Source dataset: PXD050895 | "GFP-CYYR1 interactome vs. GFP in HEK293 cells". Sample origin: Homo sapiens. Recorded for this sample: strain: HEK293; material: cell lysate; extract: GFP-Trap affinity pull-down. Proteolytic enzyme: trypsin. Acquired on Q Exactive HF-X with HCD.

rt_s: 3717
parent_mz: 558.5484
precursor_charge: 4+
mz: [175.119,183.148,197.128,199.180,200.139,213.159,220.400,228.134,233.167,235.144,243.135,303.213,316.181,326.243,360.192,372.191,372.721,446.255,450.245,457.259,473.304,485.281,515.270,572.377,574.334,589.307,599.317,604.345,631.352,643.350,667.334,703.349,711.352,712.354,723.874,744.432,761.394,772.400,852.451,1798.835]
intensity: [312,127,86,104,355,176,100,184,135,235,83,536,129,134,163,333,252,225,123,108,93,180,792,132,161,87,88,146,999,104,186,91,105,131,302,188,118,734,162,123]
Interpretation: NLIEQLEQDKGM(ox)VIAETKR (0.60)
Measured neutral mass: 2230.164 Da
Labelled peaks:
175.12 y1
303.21 y2
604.35 y5
228.13 b2
200.14 a2